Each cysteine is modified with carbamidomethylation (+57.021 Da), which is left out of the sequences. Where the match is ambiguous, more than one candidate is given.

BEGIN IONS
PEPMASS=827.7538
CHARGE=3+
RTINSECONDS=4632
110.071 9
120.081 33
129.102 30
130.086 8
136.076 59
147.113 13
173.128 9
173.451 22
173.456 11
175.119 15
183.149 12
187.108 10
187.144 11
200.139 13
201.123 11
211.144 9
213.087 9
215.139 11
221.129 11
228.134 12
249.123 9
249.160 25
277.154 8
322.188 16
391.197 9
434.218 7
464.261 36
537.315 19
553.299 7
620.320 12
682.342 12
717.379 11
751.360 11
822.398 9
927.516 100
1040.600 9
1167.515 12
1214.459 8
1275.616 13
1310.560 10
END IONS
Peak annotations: y1 = 147.11 | y6 = 717.38 | y8 = 927.52 | y8^2 = 464.26 | y9 = 1040.60 | b2 = 249.12 | y1-H2O = 129.10 | y1-NH3 = 130.09 | b13-H2O = 1310.56 | a2 = 221.13 | PIENV internal = 553.30 | PIENVE internal = 682.34 | immonium F = 120.08
ID: TFTGTLMSEGSDTLIPIENVEVK 60%

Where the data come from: The study's record names Sulfurospirillum multivorans and Sulfurospirillum cavolei NBRC 109482. Sample details: material: cells; extract: crude extract, short SDS gel cleanup. Enzyme: trypsin. Instrument used: Orbitrap Fusion. Fragmentation used: HCD.